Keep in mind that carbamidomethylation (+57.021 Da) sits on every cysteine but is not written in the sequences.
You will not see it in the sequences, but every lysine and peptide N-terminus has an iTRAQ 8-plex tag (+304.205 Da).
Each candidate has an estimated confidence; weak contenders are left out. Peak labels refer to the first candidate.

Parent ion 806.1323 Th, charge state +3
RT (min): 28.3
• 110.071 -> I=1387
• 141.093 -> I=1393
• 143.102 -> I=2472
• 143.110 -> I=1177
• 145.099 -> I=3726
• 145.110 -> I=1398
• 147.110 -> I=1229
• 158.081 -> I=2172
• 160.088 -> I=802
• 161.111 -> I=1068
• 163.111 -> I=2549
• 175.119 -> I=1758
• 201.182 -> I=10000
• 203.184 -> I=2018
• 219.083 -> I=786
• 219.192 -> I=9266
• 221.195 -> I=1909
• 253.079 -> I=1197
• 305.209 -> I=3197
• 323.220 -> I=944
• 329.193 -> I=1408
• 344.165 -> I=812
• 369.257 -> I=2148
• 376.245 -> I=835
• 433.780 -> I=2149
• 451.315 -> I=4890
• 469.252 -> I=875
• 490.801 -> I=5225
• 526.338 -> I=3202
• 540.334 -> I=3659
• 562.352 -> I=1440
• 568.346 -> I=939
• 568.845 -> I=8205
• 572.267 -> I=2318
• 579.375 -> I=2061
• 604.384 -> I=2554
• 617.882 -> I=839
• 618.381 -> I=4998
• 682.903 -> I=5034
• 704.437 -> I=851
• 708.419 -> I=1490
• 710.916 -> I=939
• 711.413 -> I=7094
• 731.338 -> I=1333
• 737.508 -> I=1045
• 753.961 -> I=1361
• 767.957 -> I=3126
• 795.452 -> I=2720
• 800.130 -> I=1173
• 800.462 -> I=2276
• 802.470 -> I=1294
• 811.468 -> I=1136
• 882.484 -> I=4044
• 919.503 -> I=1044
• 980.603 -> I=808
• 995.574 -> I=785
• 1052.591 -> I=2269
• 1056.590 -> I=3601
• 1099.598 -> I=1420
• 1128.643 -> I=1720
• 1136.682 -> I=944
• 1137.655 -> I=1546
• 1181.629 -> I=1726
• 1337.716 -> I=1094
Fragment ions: 568.85 [b5(2+)], 711.41 [b8(2+)], 490.80 [b3(2+)], 682.90 [b7(2+)], 618.38 [b6(2+)], 451.32 [y1], 882.48 [y5], 540.33 [b4(2+)], 305.21 [whole tag], 767.96 [b9(2+)], 795.45 [y4], 800.46 [precursor-NH3(3+)], 1052.59 [y7], 433.78 [b2(2+)], 369.26 [b1(2+)], 579.38 [y2], 1181.63 [y8], 708.42 [y3], 562.35 [y2-NH3], 802.47 [b10-H2O(2+)], 800.13 [precursor-H2O(3+)], 811.47 [b10(2+)], 1337.72 [y10], 737.51 [b1], 919.50 [b12(2+)], 1136.68 [b5], 980.60 [b3], 995.57 [y6]
Best hit: KENVGVEGLSSEQK
Chance of being right: 99%
Alternative assignments: none found
Mods: only the fixed ones; Molecular formula: C83[13C]21H178N27[15N]3O34; Error: +0.6 ppm; Backbone bonds with an ion: 13 of 13; Taxon: Penaeus vannamei; Order not fixed by the main ion series: none

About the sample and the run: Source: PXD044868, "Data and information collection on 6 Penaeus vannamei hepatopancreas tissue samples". The sample originates from Penaeus vannamei. Experimental condition: material: hepatopancreas; treatment: white spot syndrome virus infection; time: 12 h post infection. Protein digestion was performed with trypsin. For these measurements the instrument was Q Exactive HF.